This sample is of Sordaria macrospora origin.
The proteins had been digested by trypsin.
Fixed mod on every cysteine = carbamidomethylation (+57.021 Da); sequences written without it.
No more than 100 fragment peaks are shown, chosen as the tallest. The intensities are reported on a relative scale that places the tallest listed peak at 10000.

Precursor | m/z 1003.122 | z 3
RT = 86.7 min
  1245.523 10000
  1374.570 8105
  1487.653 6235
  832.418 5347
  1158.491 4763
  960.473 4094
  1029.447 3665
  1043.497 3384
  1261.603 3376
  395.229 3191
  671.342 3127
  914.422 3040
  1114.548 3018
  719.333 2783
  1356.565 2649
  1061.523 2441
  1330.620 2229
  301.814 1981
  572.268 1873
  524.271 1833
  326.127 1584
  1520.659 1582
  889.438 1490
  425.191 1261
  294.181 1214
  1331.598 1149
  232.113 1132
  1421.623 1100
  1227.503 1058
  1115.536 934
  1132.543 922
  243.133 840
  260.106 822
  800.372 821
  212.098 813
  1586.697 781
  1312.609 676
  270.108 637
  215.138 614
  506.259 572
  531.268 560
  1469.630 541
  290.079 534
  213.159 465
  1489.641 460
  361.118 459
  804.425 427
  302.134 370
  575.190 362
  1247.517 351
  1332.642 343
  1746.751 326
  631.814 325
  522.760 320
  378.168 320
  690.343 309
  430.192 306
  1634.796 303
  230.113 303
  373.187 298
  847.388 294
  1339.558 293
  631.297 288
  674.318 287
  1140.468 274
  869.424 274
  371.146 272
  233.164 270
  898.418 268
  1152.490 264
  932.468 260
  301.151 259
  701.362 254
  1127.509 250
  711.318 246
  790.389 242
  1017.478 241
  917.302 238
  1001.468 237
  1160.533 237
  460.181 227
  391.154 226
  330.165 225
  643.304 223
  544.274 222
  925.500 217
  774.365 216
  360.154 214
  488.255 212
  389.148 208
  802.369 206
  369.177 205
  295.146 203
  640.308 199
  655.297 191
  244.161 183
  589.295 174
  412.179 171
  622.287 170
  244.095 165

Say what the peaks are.
ion	m/z
y2 +FK	294.181
y3 +T	395.229
y4 +E	524.271
y5 +F	671.342
y6 +E	800.372
y7 +N	914.422
y8 +D	1029.447
y9 +E	1158.491
y10 +S	1245.523
y11 +E	1374.570
y12 +L	1487.653
y13 +V	1586.697
y14 +C	1746.751
b3 +MGH	326.127
b4 +V	425.191
b5 +F	572.268
b6 +F	719.333
b7 +I	832.418
b8 +G	889.438
b9 +A	960.473
b10 +T	1061.523
b10^2	531.268
b11 +A	1132.543
b12 +E	1261.603
b12^2	631.297
b13 +C	1421.623
b13^2	711.318
y4-H2O	506.259
y9-H2O	1140.468
y10-H2O	1227.503
y11-H2O	1356.565
y12-H2O	1469.630
b10-H2O	1043.497
b11-H2O	1114.548
a7	804.425
int. VL	213.159
int. LE-CO	215.138
int. GAT	230.113
int. CV-CO	232.113
int. LE	243.133
int. NE	244.095
int. CV	260.106
int. EC	290.079
int. FF	295.146
int. GATA	301.151
int. TAE	302.134
int. LES	330.165
int. FET-H2O	360.154
int. AEC	361.118
int. CVL	373.187
int. FET	378.168
int. ECV	389.148

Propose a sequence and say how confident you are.
MGHVFFIGATAECVLESEDNEFETFK
Certainty: 99%

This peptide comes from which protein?
Mannose-6-phosphate isomerase (SMACR_06928, A0A8S8ZS65), residues 370 to 395.